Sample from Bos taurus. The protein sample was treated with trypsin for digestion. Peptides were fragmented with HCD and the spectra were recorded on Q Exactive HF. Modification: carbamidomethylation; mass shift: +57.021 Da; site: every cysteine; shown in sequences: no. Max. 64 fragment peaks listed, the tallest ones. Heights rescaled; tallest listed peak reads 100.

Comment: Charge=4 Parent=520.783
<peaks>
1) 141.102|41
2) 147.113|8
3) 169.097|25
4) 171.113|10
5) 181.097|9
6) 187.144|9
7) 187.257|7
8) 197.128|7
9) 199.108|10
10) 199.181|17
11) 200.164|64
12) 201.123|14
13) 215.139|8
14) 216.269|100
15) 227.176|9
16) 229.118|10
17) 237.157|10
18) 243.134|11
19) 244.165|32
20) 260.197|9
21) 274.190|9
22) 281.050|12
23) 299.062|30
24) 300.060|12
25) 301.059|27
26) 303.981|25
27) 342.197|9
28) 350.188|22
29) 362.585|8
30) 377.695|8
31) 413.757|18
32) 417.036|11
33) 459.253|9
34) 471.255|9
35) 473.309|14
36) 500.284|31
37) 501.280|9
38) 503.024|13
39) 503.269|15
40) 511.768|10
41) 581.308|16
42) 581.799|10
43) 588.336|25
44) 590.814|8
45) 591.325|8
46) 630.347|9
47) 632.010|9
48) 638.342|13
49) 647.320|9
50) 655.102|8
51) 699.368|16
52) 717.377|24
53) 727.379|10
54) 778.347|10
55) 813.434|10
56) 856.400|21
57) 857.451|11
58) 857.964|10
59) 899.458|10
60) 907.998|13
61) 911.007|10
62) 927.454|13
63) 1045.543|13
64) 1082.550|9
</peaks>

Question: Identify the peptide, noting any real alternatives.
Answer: APPTLFGHTLGASLEDTKPK [secure]

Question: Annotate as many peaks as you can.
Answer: 147.113 -> y1 | 244.165 -> y2 | 473.309 -> y4 | 237.157 -> y4^2 | 588.336 -> y5 | 717.377 -> y6 | 459.253 -> y8^2 | 1045.543 -> y10 | 630.347 -> y12^2 | 727.379 -> y14^2 | 857.451 -> y16^2 | 907.998 -> y17^2 | 503.024 -> y19^4 | 169.097 -> b2 | 699.368 -> y6-H2O | 350.188 -> y6-H2O^2 | 813.434 -> y7-NH3 | 899.458 -> y17-NH3^2 | 141.102 -> a2